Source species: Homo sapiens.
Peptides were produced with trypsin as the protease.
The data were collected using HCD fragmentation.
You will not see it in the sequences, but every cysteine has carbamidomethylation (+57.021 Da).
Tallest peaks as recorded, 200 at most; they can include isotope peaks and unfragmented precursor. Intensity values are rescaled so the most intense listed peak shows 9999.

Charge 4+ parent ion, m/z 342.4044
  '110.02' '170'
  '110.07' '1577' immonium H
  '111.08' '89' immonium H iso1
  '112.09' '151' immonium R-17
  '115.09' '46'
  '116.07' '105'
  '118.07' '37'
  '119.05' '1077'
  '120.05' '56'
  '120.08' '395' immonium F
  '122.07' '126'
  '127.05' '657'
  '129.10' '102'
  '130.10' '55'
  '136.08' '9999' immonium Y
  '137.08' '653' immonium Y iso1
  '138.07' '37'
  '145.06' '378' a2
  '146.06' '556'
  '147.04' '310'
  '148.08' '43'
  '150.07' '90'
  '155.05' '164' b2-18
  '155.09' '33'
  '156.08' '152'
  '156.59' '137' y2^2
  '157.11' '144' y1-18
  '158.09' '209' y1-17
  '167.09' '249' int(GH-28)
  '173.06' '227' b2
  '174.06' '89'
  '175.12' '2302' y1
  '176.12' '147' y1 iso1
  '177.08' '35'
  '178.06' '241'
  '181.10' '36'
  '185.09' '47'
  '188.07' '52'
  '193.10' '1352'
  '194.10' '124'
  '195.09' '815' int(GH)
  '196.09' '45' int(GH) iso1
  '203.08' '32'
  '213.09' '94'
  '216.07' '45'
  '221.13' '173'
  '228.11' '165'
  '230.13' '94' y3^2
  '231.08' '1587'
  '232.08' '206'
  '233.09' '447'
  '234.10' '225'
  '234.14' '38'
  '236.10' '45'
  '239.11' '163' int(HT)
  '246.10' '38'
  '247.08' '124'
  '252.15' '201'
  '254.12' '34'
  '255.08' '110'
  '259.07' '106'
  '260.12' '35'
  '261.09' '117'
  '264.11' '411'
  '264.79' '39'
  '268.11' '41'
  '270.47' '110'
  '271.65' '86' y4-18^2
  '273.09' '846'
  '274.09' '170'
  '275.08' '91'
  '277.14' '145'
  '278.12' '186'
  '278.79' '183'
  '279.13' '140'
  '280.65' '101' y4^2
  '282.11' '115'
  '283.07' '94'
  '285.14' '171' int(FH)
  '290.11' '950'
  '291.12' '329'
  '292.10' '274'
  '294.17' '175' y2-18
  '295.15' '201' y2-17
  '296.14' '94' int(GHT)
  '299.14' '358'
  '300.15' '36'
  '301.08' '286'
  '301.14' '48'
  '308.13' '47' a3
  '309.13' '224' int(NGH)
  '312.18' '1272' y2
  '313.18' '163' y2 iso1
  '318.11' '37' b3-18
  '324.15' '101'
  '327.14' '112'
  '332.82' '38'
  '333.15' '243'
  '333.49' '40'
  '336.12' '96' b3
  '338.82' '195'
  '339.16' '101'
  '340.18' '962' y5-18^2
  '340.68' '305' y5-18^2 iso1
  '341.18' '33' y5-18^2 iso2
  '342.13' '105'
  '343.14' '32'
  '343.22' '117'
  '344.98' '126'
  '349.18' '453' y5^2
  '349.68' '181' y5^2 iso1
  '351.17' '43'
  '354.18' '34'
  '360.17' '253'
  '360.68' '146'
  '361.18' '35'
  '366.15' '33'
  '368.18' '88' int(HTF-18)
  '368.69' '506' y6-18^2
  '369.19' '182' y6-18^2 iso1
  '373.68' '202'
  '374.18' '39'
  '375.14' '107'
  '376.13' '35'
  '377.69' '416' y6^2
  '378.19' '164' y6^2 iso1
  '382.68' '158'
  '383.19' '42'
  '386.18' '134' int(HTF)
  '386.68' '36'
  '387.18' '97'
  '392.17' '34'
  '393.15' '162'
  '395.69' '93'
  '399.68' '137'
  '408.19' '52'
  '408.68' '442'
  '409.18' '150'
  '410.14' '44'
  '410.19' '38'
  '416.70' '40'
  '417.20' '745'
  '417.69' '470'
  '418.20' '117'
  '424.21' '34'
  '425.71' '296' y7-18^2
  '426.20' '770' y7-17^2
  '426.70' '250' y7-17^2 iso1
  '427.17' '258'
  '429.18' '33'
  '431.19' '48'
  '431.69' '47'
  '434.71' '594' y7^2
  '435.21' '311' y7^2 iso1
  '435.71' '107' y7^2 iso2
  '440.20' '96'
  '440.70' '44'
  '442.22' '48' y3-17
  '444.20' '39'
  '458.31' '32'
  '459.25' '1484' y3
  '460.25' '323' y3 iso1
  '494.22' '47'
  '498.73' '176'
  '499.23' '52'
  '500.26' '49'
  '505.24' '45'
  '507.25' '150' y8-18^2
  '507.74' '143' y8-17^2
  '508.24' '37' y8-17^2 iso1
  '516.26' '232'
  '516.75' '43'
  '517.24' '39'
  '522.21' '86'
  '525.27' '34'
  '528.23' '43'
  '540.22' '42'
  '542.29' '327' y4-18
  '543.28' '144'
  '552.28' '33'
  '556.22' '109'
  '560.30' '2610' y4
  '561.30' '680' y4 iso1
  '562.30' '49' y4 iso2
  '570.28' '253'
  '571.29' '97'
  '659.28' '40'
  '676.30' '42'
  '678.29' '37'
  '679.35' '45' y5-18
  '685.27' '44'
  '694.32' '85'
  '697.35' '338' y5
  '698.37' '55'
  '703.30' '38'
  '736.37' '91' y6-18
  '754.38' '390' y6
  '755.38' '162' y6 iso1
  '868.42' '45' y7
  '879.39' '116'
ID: N(+0.98)GYYNGHTFHR
How sure: confident, 99%
Alternatives: none in contention
Modified residues: deamidation on N1
Error: +2.5 ppm
From protein: Peptidylprolyl isomerase domain and WD repeat-containing protein 1 (PPWD1, Q96BP3)
Protein positions: 525-535
Species: Homo sapiens
Measured neutral mass: 1365.588 Da
Order taken from the database: N1-G2